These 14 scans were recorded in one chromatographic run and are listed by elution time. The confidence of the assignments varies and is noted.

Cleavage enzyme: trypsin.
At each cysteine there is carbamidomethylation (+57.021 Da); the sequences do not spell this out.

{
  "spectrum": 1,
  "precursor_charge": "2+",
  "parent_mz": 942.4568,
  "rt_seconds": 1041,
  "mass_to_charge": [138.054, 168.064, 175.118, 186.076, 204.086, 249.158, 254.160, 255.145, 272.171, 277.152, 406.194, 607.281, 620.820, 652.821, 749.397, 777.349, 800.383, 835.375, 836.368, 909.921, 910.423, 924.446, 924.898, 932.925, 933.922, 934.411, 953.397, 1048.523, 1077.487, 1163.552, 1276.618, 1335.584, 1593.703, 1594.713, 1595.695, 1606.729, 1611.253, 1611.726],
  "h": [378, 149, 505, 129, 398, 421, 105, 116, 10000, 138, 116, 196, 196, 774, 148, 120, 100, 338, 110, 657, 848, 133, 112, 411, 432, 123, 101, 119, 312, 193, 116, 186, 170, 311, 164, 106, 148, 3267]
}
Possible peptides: {"YIEEGKDQQGKGYDPR selected as M+1": "85%", "something unlisted": "15%"}
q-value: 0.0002 | Precursor neutral mass: 1882.899 Da (M+1 peak) | Order not shown by the fragments: Y1-I2, E4-K6, Q8-K11, G12-D14
Peak assignments: 175.118 (y1), 272.171 (y2), 607.281 (y5), 1048.523 (y9), 1163.552 (y10), 1606.729 (y14), 277.152 (b2), 406.194 (b3), 835.375 (b7), 1276.618 (b11), 1611.726 (b14), 254.160 (y2-H2O), 255.145 (y2-NH3), 1593.703 (b14-H2O), 1594.713 (b14-NH3), 249.158 (a2)

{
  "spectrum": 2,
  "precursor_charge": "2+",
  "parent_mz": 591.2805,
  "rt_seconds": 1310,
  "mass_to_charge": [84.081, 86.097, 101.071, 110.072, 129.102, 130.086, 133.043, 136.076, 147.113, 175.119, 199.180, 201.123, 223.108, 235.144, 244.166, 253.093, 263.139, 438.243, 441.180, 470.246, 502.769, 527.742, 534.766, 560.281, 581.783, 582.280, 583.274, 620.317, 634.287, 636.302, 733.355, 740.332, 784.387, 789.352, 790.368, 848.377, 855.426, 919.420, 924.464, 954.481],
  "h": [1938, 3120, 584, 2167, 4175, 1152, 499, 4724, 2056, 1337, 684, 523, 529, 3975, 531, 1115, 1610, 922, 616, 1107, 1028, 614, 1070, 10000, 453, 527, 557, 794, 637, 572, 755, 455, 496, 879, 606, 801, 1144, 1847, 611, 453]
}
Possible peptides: {"QSTDIAM[Oxidation]GVDK selected as M+1": "55%", "something unlisted": "45%"}
Precursor neutral mass: 1180.546 Da (M+1 peak)
Peak assignments: 147.113 (y1), 636.302 (y6), 919.420 (b9), 129.102 (y1-H2O), 130.086 (y1-NH3), 855.426 (b9-CH4SO), 101.071 (a1), 581.783 (precursor-H2O++), 84.081 (immonium K-NH3), 86.097 (immonium L/I), 582.280 (precursor-H2O++ isotope)

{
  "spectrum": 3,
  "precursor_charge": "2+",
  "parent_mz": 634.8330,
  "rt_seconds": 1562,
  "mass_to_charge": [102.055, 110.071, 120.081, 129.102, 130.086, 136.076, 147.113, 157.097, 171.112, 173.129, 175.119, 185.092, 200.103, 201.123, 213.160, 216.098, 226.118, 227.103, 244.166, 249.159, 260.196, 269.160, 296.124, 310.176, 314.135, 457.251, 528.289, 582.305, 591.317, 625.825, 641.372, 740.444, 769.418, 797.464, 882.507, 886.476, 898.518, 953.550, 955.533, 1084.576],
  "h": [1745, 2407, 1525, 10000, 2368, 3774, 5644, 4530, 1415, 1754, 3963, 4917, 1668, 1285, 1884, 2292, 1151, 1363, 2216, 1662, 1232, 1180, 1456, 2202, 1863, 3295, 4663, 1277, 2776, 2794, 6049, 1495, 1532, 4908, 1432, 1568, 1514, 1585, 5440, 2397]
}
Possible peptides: {"AP[Oxidation]EGTGVIAGGPAR": "65%", "something unlisted": "35%"}
Precursor neutral mass: 1267.651 Da
Peak assignments: 175.119 (y1), 457.251 (y5), 528.289 (y6), 641.372 (y7), 740.444 (y8), 797.464 (y9), 898.518 (y10), 955.533 (y11), 1084.576 (y12), 185.092 (b2), 314.135 (b3), 296.124 (b3-H2O), 157.097 (a2), 625.825 (precursor-H2O++), 213.160 (internal VI), 216.098 (internal GTG), 226.118 (internal GPA), 102.055 (immonium E)

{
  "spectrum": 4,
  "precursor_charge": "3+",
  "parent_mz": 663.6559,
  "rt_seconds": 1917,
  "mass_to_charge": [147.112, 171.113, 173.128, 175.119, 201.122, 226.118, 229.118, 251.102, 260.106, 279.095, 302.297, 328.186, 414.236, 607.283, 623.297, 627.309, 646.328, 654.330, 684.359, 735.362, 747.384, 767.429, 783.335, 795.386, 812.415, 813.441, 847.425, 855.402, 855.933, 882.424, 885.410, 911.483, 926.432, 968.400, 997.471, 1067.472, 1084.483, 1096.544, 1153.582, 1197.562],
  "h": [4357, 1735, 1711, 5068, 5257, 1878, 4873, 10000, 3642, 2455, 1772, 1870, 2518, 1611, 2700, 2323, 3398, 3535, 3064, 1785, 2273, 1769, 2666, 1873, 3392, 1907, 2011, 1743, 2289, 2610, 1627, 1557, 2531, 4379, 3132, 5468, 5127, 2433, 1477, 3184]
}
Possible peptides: {"DYD[Methyl]SVNKNQVQTSTTFK": "30%", "DYDSVNK[Methyl]NQVQTSTTFK": "5%", "something unlisted": "65%"}
The doubt is over which residue is modified.
Precursor neutral mass: 1987.946 Da
Peak assignments, taking the likeliest candidate: 147.112 (y1), 684.359 (y6), 812.415 (y7), 911.483 (y8), 1153.582 (y10), 855.933 (y15++), 279.095 (b2), 795.386 (y7-NH3), 847.425 (y15-NH3++), 251.102 (a2)

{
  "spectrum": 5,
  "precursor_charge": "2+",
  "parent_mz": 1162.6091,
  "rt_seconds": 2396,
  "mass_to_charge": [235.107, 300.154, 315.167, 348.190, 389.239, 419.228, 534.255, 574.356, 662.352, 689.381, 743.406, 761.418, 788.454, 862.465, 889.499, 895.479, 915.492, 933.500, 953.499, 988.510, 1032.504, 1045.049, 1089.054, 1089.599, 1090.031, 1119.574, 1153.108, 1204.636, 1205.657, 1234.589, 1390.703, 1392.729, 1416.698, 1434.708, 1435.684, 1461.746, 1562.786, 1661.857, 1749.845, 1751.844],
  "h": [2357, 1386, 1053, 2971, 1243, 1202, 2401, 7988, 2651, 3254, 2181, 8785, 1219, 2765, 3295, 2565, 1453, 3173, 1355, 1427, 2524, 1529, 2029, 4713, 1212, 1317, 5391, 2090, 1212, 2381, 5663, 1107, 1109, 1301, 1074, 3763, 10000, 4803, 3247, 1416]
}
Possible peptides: {"YALADKVTAGEDSITVDGKEIK selected as M+1": "99%"}
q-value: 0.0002 | Precursor neutral mass: 2323.204 Da (M+1 peak) | Order not shown by the fragments: Y1-A2, G10-E11, S13-I14, G18-K19
Peak assignments: 389.239 (y3), 574.356 (y5), 689.381 (y6), 788.454 (y7), 889.499 (y8), 1204.636 (y11), 1390.703 (y13), 1461.746 (y14), 1562.786 (y15), 1661.857 (y16), 895.479 (y17++), 988.510 (y19++), 1045.049 (y20++), 235.107 (b2), 348.190 (b3), 419.228 (b4), 534.255 (b5), 662.352 (b6), 761.418 (b7), 862.465 (b8), 933.500 (b9), 1119.574 (b11), 1234.589 (b12), 1434.708 (b14), 1749.845 (b17), 1032.504 (b20++), 1089.054 (b21++), 743.406 (b7-H2O), 915.492 (b9-H2O), 1416.698 (b14-H2O), 1153.108 (precursor-H2O++), 300.154 (internal LAD), 315.167 (internal ADK)

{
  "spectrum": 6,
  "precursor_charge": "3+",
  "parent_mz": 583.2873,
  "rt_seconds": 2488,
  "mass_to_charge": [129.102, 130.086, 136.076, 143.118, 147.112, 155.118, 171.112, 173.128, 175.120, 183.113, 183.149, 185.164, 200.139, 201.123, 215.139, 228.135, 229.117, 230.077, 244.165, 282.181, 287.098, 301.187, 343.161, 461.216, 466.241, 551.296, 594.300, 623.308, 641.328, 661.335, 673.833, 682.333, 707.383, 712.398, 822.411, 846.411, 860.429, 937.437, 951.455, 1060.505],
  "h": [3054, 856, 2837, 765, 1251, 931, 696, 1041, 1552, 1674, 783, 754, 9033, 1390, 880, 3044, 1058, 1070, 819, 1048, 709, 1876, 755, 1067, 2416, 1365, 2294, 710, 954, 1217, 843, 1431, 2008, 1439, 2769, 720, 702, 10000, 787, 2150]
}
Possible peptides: {"TSEVEIVEAQTVCPGK selected as M+1": "85%", "something unlisted": "15%"}
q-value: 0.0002 | Precursor neutral mass: 1746.840 Da (M+1 peak) | Order not shown by the fragments: T1-E8, A9-Q10, T11-V12, P14-G15
Peak assignments: 147.112 (y1), 301.187 (y3), 461.216 (y4), 661.335 (y6), 860.429 (y8), 129.102 (y1-H2O), 130.086 (y1-NH3)

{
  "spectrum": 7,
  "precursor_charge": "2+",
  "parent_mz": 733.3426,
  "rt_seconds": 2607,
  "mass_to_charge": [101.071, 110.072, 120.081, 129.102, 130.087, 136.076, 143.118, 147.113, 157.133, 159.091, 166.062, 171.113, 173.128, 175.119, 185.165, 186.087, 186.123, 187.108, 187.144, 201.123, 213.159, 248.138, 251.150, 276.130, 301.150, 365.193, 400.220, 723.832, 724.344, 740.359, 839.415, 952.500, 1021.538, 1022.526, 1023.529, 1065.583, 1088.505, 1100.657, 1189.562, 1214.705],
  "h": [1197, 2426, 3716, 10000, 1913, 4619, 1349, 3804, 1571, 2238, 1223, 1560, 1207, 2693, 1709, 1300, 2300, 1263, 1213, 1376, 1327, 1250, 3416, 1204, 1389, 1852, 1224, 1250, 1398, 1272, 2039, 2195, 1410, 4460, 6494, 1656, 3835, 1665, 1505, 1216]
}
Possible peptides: {"QFTPDEMAELQR selected as M+1": "30%", "something unlisted": "70%"}
Precursor neutral mass: 1464.671 Da (M+1 peak)
Peak assignments: 175.119 (y1), 1088.505 (y9), 1189.562 (y10), 276.130 (b2), 365.193 (y6-H2O++), 101.071 (a1), 248.138 (a2), 723.832 (precursor-H2O++), 724.344 (precursor-NH3++), 120.081 (immonium F)

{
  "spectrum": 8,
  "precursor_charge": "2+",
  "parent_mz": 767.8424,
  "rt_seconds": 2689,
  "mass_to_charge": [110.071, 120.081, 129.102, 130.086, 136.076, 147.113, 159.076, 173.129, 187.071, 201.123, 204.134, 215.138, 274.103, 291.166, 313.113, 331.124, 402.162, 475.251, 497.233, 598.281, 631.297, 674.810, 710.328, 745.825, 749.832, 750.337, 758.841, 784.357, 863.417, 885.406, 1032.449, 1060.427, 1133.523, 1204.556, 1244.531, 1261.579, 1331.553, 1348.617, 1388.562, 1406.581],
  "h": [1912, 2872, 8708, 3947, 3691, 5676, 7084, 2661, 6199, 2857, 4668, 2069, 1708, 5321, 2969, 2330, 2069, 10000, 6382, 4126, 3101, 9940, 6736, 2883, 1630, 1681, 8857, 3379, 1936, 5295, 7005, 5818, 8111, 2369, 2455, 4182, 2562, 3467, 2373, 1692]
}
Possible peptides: no reliable match
Precursor neutral mass: 1533.670 Da

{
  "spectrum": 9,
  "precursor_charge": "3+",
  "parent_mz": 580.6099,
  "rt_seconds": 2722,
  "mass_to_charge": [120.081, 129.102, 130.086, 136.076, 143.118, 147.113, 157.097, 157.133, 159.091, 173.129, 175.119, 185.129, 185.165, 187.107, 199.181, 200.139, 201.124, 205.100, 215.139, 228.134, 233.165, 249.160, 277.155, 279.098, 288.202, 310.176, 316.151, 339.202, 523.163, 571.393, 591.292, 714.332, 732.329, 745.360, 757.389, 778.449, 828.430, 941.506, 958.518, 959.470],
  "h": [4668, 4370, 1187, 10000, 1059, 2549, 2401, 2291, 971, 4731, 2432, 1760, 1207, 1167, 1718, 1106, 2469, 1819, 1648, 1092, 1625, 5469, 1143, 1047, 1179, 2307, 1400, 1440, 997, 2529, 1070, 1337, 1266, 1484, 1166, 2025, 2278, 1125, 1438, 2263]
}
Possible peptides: {"TMDACEAGDNTGLLLR selected as M+3": "75%", "something unlisted": "25%"}
Precursor neutral mass: 1738.808 Da (M+3 peak)
Peak assignments: 175.119 (y1), 288.202 (y2), 571.393 (y5), 958.518 (y9), 941.506 (y9-NH3), 205.100 (a2)

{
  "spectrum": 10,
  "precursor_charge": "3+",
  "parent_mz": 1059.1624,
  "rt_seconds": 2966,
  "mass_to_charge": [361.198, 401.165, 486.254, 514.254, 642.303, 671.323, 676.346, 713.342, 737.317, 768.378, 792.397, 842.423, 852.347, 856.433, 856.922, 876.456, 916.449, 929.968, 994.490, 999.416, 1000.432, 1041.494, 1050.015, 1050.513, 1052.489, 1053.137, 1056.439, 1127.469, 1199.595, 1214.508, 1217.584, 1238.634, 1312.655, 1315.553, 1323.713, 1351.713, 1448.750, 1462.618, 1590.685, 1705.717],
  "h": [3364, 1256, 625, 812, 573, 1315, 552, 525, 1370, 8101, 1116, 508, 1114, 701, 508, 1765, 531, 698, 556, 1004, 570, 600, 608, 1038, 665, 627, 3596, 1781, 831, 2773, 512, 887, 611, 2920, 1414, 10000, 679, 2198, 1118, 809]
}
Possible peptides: {"VADDIQAKKDDLGVDGAFTSAGFDSSSDWR selected as M+2": "99%"}
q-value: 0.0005 | Precursor neutral mass: 3174.465 Da (M+2 peak) | Order not shown by the fragments: V1-D4, K8-D11, G13-V14, G16-A17, S25-D28, W29-R30
Peak assignments: 361.198 (y2), 737.317 (y6), 852.347 (y7), 999.416 (y8), 1056.439 (y9), 1127.469 (y10), 1214.508 (y11), 1315.553 (y12), 1462.618 (y13), 1590.685 (y15), 1705.717 (y16), 401.165 (b4), 514.254 (b5), 642.303 (b6), 713.342 (b7), 1199.595 (b11), 1312.655 (b12), 792.397 (b15++), 856.433 (b17++), 929.968 (b18++), 676.346 (b13-H2O++), 1050.513 (b21-H2O++), 486.254 (a5), 1052.489 (precursor-H2O+++)

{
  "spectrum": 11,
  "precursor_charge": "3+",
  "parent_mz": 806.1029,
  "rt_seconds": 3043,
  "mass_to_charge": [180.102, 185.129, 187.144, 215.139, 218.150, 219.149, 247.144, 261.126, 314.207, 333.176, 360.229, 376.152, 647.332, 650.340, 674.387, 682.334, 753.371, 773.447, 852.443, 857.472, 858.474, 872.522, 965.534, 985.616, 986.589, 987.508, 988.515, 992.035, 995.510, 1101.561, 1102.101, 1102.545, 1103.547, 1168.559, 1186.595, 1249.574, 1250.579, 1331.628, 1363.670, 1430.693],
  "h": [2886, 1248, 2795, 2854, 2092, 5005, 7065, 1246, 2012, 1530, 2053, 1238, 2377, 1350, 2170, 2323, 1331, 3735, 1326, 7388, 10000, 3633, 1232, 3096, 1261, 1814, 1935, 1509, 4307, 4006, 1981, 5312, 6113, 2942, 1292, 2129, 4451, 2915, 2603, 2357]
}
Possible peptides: {"AIFTPHIDTGDYVIVVNADKVK selected as M+1": "90%"}
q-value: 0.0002 | Precursor neutral mass: 2415.287 Da (M+1 peak) | Order not shown by the fragments: A1-I2, F3-T4, P5-D11, N17-K22
Peak assignments: 674.387 (y6), 773.447 (y7), 872.522 (y8), 985.616 (y9), 992.035 (y18++), 185.129 (b2), 1168.559 (b11), 1331.628 (b12), 1430.693 (b13)

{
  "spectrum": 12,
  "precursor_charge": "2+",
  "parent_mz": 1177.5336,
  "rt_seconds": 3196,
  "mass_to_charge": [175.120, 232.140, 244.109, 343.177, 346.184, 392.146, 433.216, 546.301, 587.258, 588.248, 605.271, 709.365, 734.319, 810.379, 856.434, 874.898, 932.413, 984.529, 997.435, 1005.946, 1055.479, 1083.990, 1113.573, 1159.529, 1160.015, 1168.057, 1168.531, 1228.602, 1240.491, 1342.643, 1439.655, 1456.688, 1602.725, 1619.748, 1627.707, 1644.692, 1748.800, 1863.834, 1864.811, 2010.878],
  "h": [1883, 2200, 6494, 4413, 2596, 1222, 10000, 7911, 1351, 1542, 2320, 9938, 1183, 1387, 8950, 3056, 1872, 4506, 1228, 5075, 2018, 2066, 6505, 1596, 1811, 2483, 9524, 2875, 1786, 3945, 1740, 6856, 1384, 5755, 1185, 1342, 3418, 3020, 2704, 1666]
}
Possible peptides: {"WGVFDEYNNDEKFYLSNGR selected as M+1": "99%"}
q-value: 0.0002 | Precursor neutral mass: 2353.053 Da (M+1 peak) | Order not shown by the fragments: none
Peak assignments: 175.120 (y1), 232.140 (y2), 346.184 (y3), 433.216 (y4), 546.301 (y5), 709.365 (y6), 856.434 (y7), 984.529 (y8), 1113.573 (y9), 1228.602 (y10), 1342.643 (y11), 1456.688 (y12), 1619.748 (y13), 810.379 (y13++), 1748.800 (y14), 874.898 (y14++), 1863.834 (y15), 932.413 (y15++), 2010.878 (y16), 1005.946 (y16++), 1055.479 (y17++), 1083.990 (y18++), 244.109 (b2), 343.177 (b3), 605.271 (b5), 734.319 (b6), 1240.491 (b10), 1644.692 (b13), 1439.655 (y12-NH3), 1602.725 (y13-NH3), 997.435 (y16-NH3++), 587.258 (b5-H2O), 392.146 (internal FDE)

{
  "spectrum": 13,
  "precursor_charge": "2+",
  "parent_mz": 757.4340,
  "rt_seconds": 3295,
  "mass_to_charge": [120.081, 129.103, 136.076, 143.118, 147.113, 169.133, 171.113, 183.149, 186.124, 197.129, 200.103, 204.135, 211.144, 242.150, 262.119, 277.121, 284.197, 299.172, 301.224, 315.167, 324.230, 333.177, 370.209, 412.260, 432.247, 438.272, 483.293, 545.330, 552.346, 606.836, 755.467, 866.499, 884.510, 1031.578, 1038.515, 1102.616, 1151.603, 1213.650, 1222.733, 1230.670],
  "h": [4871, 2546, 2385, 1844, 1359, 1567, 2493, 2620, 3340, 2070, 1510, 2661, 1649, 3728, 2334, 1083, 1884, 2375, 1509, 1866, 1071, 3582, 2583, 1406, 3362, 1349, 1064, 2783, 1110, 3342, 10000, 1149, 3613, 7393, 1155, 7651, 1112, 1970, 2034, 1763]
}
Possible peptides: {"LGIQAFEPILVEGK": "90%"}
Error: -1.1 ppm | Precursor neutral mass: 1512.853 Da | Order not shown by the fragments: L1-G2, P8-I9
Peak assignments: 147.113 (y1), 204.135 (y2), 333.177 (y3), 432.247 (y4), 545.330 (y5), 755.467 (y7), 884.510 (y8), 1031.578 (y9), 1102.616 (y10), 1230.670 (y11), 171.113 (b2), 284.197 (b3), 412.260 (b4), 483.293 (b5), 129.103 (y1-H2O), 186.124 (y2-H2O), 315.167 (y3-H2O), 866.499 (y8-H2O), 1213.650 (y11-NH3), 606.836 (y11-H2O++), 143.118 (a2), 183.149 (internal PI-CO), 200.103 (internal QA), 211.144 (internal PI), 242.150 (internal IQ), 277.121 (internal FE), 299.172 (internal GIQ), 324.230 (internal PIL), 370.209 (internal GIQA), 120.081 (immonium F)

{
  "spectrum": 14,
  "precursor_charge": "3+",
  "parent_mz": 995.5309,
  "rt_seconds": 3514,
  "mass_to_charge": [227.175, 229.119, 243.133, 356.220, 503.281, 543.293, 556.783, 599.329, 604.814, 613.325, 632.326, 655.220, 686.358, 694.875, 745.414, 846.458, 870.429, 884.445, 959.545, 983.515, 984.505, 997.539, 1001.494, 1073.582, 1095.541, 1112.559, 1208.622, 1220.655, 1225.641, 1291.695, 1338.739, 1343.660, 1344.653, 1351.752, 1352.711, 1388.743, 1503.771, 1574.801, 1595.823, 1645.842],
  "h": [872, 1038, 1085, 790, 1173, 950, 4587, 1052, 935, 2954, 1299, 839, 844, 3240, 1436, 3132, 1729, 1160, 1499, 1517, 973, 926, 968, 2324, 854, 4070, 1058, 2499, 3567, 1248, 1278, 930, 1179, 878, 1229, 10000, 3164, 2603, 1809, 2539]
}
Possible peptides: {"VEGKDNNLLELIAADPAFNLTLEDLQK selected as M+1": "99%"}
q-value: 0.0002 | Precursor neutral mass: 2983.571 Da (M+1 peak) | Order not shown by the fragments: V1-E2, G3-L8, D24-K27
Peak assignments: 503.281 (y4), 632.326 (y5), 745.414 (y6), 846.458 (y7), 959.545 (y8), 1073.582 (y9), 1220.655 (y10), 1291.695 (y11), 1388.743 (y12), 694.875 (y12++), 1503.771 (y13), 1574.801 (y14), 1645.842 (y15), 229.119 (b2), 870.429 (b8), 983.515 (b9), 1112.559 (b10), 556.783 (b10++), 1225.641 (b11), 613.325 (b11++), 1338.739 (b12), 1595.823 (b15), 686.358 (y12-NH3++), 1095.541 (b10-NH3), 1208.622 (b11-NH3), 604.814 (b11-NH3++), 227.175 (internal LL), 243.133 (internal LE), 356.220 (internal LLE), 543.293 (internal PAFNL)